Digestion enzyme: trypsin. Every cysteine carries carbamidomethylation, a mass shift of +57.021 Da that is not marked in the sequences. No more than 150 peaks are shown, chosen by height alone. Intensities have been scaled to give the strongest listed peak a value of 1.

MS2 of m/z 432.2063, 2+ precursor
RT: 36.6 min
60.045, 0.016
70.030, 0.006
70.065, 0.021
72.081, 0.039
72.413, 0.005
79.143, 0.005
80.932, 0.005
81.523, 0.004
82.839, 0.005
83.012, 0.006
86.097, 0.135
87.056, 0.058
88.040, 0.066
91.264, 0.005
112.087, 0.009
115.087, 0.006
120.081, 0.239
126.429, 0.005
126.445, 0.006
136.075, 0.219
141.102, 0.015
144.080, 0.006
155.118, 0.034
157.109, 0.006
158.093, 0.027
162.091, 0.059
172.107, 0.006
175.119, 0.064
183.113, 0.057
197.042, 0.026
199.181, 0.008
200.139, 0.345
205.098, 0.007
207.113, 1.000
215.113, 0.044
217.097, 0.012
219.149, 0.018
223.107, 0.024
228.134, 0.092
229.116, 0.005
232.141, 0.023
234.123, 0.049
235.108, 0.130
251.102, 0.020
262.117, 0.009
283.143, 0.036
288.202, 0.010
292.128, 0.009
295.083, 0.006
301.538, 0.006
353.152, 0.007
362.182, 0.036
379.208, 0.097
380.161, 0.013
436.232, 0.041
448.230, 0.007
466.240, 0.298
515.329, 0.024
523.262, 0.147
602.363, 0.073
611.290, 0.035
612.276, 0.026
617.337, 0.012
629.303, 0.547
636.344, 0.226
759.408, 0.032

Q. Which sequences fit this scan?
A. SFYSFGR
Match confidence: high, 99%

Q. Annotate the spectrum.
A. y1+ = 175.119 | y2+ = 232.141 | y3+ = 379.208 | y4+ = 466.240 | y5+ = 629.303 | b2+ = 235.108 | y1-H2O+ = 157.109 | y1-NH3+ = 158.093 | y2-NH3+ = 215.113 | y3-NH3+ = 362.182 | y4-H2O+ = 448.230 | y5-H2O+ = 611.290 | y5-NH3+ = 612.276 | b2-H2O+ = 217.097 | b3-H2O+ = 380.161 | a1+ = 60.045 | a2+ = 207.113 | int. FG = 205.098 | int. YS-CO = 223.107 | int. YS = 251.102 | int. SFG = 292.128 | imm. R-NH3 = 112.087 | imm. F = 120.081 | imm. Y = 136.075

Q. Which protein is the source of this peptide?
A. Tr-type G domain-containing protein (SMACR_05788, A0A8S8ZHF0), residues 502 to 508.